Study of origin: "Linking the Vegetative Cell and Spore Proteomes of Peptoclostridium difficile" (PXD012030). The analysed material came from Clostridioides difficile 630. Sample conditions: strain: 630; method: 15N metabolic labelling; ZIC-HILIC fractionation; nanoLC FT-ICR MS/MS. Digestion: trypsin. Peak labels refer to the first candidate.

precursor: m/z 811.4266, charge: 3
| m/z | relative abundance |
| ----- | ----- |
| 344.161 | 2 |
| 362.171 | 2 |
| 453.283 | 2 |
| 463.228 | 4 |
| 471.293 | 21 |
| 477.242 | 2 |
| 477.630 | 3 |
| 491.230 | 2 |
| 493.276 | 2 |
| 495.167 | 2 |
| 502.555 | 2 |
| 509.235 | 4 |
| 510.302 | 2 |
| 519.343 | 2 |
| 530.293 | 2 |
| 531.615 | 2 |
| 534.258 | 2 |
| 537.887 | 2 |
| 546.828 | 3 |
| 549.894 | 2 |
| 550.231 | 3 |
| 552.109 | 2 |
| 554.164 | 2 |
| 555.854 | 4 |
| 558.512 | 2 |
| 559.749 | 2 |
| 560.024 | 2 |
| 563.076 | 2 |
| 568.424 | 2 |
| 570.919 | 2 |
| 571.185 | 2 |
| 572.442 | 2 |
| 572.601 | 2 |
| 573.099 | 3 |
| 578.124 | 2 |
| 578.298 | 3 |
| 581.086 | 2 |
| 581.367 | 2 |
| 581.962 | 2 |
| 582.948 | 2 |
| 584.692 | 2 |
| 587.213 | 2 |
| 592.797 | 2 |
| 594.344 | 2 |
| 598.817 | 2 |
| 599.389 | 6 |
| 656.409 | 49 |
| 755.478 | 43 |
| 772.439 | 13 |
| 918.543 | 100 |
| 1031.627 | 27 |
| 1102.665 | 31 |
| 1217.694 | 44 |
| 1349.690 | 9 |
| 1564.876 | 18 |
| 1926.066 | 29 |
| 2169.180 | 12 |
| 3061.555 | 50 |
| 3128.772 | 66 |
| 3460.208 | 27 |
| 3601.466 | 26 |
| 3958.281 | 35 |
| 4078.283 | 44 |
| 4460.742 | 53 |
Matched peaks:
- 344.16: int(PYT-H2O)
- 362.17: int(PYT)
- 453.28: y4-H2O
- 471.29: y4
- 599.39: y5
- 656.41: y6
- 755.48: y7
- 918.54: y8
- 1031.63: y9
- 1102.67: y10
- 1217.69: y11
- 1564.88: y14
- 1926.07: y17
- 2169.18: y19-NH3
Sequence: DMPYTFIAYIDAIYVGKPNIK (prob. 0.99)
Modifications: none
Calculated mass: 2431.2498 Da
Precursor error: +3.4 ppm
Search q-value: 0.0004
Source protein: ABC-type transport system, oligopeptide-family extracellular solute-binding protein (oppA, Q18A51)
Protein positions: 477-497
Protein's organism: Clostridioides difficile
Precursor neutral mass: 2431.258 Da
Stretches of unproven order: D1-Y4, T5-I7, A8-I10, P18-K21